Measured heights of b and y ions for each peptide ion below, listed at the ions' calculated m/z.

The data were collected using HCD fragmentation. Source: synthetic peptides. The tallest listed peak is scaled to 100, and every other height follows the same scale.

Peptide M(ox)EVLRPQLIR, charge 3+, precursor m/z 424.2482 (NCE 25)
175.1190/5 y1|277.0853/8 b2|288.2030/4 y2
313.7029/9 y5^2|323.1731/1 b5^2|376.1537/7 b3
391.7534/21 y6^2|401.2871/5 y3|448.2954/93 y7^2
497.8297/100 y8^2|529.3456/1 y4|562.3510/43 y9^2
626.3984/8 y5

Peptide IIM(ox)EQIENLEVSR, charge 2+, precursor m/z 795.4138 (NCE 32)
175.1190/11 y1|227.1754/26 b2|262.1510/27 y2
361.2194/24 y3|374.2108/35 b3|490.2620/25 y4
503.2534/11 b4|603.3461/16 y5|631.3120/16 b5
682.3297/10 y11^2|717.3890/41 y6|738.8718/4 y12^2
744.3961/8 b6|846.4316/100 y7|959.5156/89 y8
1087.5742/49 y9|1100.5657/3 b9|1216.6168/67 y10
1363.6522/21 y11

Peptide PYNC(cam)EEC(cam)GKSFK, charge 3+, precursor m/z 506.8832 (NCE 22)
147.1128/8 y1|261.1234/18 b2|283.6685/1 y5^2
294.1812/2 y2|363.6838/15 y6^2|375.1663/6 b3
381.2133/6 y3|428.2051/10 y7^2|492.7264/2 y8^2
535.1970/6 b4|566.3297/12 y5|572.7417/14 y9^2
613.2343/4 b10^2|629.7632/100 y10^2|664.2396/12 b5
686.7684/7 b11^2|711.2949/74 y11^2|726.3604/13 y6
793.2821/7 b6|855.4029/5 y7|984.4455/1 y8

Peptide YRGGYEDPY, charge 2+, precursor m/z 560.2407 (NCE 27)
182.0812/3 y1|279.1339/90 y2|320.1717/1 b2
394.1609/7 y3|421.1774/6 b7^2|469.7038/5 b8^2
597.2780/3 b5|726.3206/14 b6|841.3475/100 b7
938.4003/3 b8

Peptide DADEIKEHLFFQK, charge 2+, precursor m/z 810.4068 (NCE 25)
147.1128/21 y1|187.0713/15 b2|275.1714/38 y2
302.0983/33 b3|422.2398/72 y3|431.1409/100 b4
469.7143/4 b8^2|526.2563/7 b9^2|538.7980/12 y8^2
544.2249/36 b5|569.3082/55 y4|595.3400/39 y9^2
599.7906/12 b10^2|659.8613/60 y10^2|672.3199/5 b6
673.3248/18 b11^2|682.3923/26 y5|717.3748/47 y11^2
737.3541/72 b12^2|752.8934/92 y12^2|819.4512/49 y6
938.4214/25 b8|948.4938/62 y7|1051.5055/41 b9
1076.5887/80 y8|1189.6729/22 y9|1198.5739/51 b10
1318.7155/4 y10|1345.6423/42 b11|1433.7423/4 y11
1473.7009/12 b12

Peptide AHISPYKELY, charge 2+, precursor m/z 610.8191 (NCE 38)
182.0812/15 y1|209.1033/100 b2|295.1652/5 y2
322.1874/25 b3|409.2194/12 b4|463.7402/3 b8^2
506.2722/2 b5|520.2822/2 b9^2|552.3028/8 y4
669.3355/7 b6|797.4304/2 b7|812.4189/6 y6
899.4509/4 y7|926.4730/2 b8

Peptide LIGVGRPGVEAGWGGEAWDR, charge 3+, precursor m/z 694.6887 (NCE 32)
175.1190/16 y1|227.1754/14 b2|284.1969/6 b3
290.1459/2 y2|476.2252/3 y3|547.2623/8 y4
596.3879/2 b6|676.3049/2 y5|733.3264/7 y6
743.8391/2 y14^2|790.3478/24 y7|850.4004/12 y16^2
899.9346/4 y17^2|928.4454/100 y18^2|976.4272/4 y8
978.5731/3 b10|984.9874/8 y19^2|1033.4486/5 y9
1049.6102/1 b11|1104.4857/3 y10|1106.6317/7 b12
1486.6710/3 y14

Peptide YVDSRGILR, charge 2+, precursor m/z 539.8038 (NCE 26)
175.1190/14 y1|263.1390/6 b2|351.2245/100 y6^2
408.7379/8 y7^2|458.3085/3 y4|621.2991/3 b5
791.4046/3 b7|904.4887/14 b8

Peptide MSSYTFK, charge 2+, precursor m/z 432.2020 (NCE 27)
147.1128/6 y1|219.0798/11 b2|294.1812/12 y2
395.2289/12 y3|558.2922/7 y4|645.3243/41 y5
732.3563/100 y6

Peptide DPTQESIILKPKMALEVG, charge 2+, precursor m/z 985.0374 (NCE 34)
175.1077/16 y2|213.0870/70 b2|314.1347/78 b3
442.1932/68 b4|571.2358/100 b5|658.2679/66 b6
747.4069/8 y7|771.3519/34 b7|844.4597/98 y8
884.4360/37 b8|927.5239/10 y17^2|972.5547/45 y9
1085.6387/31 y10|1198.7228/26 y11|1311.8069/13 y12
1398.8389/12 y13

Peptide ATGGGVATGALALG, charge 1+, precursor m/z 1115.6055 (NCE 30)
173.0921/13 b2|230.1135/35 b3|344.1565/57 b5
443.2249/100 b6|514.2620/57 b7|615.3097/30 b8
672.3311/43 b9|743.3682/84 b10|856.4523/70 b11
927.4894/60 b12

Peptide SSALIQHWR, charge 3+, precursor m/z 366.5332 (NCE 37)
175.0713/21 b2|175.1190/83 y1|246.1084/5 b3
249.6322/15 y3^2|359.1925/2 b4|361.1983/70 y2
370.2036/6 y5^2|498.2572/77 y3|626.3157/100 y4
739.3998/63 y5|852.4839/12 y6

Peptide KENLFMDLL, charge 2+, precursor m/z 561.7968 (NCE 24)
132.1019/40 y1|245.1860/17 y2|258.1448/1 b2
360.2129/4 y3|372.1878/2 b3|382.1940/2 b6^2
439.7075/19 b7^2|485.2718/12 b4|491.2534/6 y4
496.2495/6 b8^2|632.3402/22 b5|638.3218/5 y5
763.3807/19 b6|878.4077/100 b7|991.4918/79 b8

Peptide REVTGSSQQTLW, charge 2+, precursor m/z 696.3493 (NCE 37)
205.0972/84 y1|286.1510/13 b2|315.6639/9 b6^2
318.1812/34 y2|359.1799/4 b7^2|385.2194/29 b3
423.2092/6 b8^2|486.2671/32 b4|487.2385/11 b9^2
537.7623/15 b10^2|543.2885/40 b5|630.3206/72 b6
717.3526/69 b7|845.4112/100 b8|973.4697/35 b9
1074.5175/37 b10|1187.6014/13 b11